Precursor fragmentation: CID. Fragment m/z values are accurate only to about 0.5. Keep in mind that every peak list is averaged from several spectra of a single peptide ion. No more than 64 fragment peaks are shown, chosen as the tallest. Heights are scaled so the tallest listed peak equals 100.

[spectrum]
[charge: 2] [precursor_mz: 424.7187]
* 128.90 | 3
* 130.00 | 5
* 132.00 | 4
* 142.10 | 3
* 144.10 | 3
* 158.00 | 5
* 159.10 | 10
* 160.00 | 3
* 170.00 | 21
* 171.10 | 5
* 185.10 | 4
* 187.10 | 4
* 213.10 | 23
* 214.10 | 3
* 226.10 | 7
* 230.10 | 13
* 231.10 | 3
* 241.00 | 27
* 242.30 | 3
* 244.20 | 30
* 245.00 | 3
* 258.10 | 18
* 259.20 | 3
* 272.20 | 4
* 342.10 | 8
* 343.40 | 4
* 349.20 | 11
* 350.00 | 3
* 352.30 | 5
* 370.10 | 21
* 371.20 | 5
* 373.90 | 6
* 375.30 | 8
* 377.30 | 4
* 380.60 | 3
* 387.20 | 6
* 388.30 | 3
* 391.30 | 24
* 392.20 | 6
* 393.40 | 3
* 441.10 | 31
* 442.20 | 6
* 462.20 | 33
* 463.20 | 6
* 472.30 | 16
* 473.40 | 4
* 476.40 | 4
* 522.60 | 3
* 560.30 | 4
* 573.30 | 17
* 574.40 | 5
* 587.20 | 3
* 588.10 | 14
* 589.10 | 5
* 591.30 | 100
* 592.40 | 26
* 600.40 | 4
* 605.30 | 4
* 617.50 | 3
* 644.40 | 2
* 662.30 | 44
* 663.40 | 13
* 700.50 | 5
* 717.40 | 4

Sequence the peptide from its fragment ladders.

The precursor at m/z 424.7187, charge 2+, has a neutral mass of 847.423 Da.

y series, C-terminal end first, starting from the mass of water plus a proton (19.018):
y2 244.20: +225.18 = maybe K/Q + P; order not shown
y3 391.30: +147.10 = F
y4 462.20: +70.90 = A
y5 591.30: +129.10 = E
y6 662.30: +71.00 = A
MH+ minus the last y ion: 186.13 = W

In the b series, reading runs from the N-terminus and begins at a proton (1.007):
b2 258.10: +257.09 = maybe A + W, or E + K/Q, or R + T; order not shown
b3 387.20: +129.10 = E
b5 605.30: +218.10 = maybe A + F, or A + M(+15.99), or C + D, or M + S; order not shown
From the final b ion to the whole peptide (MH+ minus water): 225.12 = maybe K/Q + P; order not shown

The steps fix WAEAF<225.18>, where a mass stands for residues that they leave open.

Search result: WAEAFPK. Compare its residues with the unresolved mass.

225.18: PK, 225.148 by calculation
Peptide mass: 847.423 Da (calculated).

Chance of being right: 0.99
Annotation: {"244.20": "y2 +PK", "391.30": "y3 +F", "462.20": "y4 +A", "591.30": "y5 +E", "662.30": "y6 +A", "258.10": "b2 +WA", "387.20": "b3 +E", "605.30": "b5 +AF", "226.10": "y2-H2O", "573.30": "y5-H2O", "644.40": "y6-H2O", "370.10": "b3-NH3", "587.20": "b5-H2O", "230.10": "a2", "371.20": "b3-NH3 13C", "392.20": "y3 13C", "463.20": "y4 13C", "574.40": "y5-H2O 13C", "592.40": "y5 13C", "663.40": "y6 13C"}